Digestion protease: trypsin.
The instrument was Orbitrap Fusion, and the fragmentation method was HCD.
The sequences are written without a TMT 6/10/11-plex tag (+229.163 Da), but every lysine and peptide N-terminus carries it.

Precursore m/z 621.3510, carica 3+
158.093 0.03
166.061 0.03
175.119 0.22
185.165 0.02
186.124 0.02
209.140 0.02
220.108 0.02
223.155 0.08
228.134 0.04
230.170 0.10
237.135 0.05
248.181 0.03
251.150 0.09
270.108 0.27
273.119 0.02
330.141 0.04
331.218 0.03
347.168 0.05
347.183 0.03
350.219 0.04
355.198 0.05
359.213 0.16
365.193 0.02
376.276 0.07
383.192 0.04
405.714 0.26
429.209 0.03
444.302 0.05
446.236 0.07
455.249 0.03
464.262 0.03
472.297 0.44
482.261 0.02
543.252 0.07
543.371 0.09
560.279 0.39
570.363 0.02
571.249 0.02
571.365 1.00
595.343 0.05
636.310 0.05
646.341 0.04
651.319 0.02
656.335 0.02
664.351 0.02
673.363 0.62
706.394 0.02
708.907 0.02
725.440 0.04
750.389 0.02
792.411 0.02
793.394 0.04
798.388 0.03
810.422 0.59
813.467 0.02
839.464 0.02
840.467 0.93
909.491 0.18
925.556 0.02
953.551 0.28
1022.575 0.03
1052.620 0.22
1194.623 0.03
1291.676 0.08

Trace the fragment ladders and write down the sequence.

A neutral mass of 1861.031 Da follows from the precursor at m/z 621.3510 with charge 3+.

In the y series, reading runs from the C-terminus and begins at water plus a proton (19.018):
y1 175.119: +156.101 = R
y3 347.168: +172.049 = a gap that could be D + G
y4 446.236: +99.068 = V
y5 560.279: +114.043 = N
y6 673.363: +113.084 = L/I
y7 810.422: +137.059 = H
y8 909.491: +99.069 = V
y9 1022.575: +113.084 = L/I
y11 1194.623: +172.048 = a gap that could be D + G
y12 1291.676: +97.053 = P
Taking the last y ion from MH+ leaves 570.36 = a gap that this step does not resolve

b series, N-terminal end first, starting from the mass of a proton (1.007):
b1 359.213: +358.206 = E with the terminal +229.16
b2 472.297: +113.084 = L/I
b3 571.365: +99.068 = V
b5 725.440: +154.075 = a gap that could be G + P
b6 840.467: +115.027 = D
b7 953.551: +113.084 = L/I
b8 1052.620: +99.069 = V

From b 725.440, y 1194.623 and the neutral mass: 57.02 = G

Partial sequence: ELVPGDLVHLNV<gap 172.049>R. L = Leu or Ile.

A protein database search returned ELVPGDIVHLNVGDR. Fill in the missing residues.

GD weighs 172.048, for the gap of 172.049.
Total: 1861.026 Da calculated, 1861.031 Da from the precursor.

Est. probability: 99%
Assigned peaks: y1-NH3 at 158.093, y1 at 175.119, VH-CO internal at 209.140, HL-CO internal at 223.155, LN internal at 228.134, cleaved tag at 230.170, VH internal at 237.135, HL internal at 251.150, PGD internal at 270.108, y2-NH3 at 273.119, y3-NH3 at 330.141, a1 at 331.218, y3 at 347.168, IVH internal at 350.219, b1 at 359.213, HLN internal at 365.193, PGDI internal at 383.192, y7(2+) at 405.714, y4-NH3 at 429.209, a2 at 444.302, y4 at 446.236, y8(2+) at 455.249, VHLN internal at 464.262, b2 at 472.297, PGDIV internal at 482.261, y5-NH3 at 543.252, a3 at 543.371, y5 at 560.279, b3 at 571.365, b9(2+) at 595.343, y12(2+) at 646.341, y6-NH3 at 656.335, y6 at 673.363, b11(2+) at 708.907, b5 at 725.440, y7-H2O at 792.411, y7-NH3 at 793.394, y7 at 810.422, b6 at 840.467, y8 at 909.491, a7 at 925.556, b7 at 953.551, y9 at 1022.575, b8 at 1052.620, y11 at 1194.623, y12 at 1291.676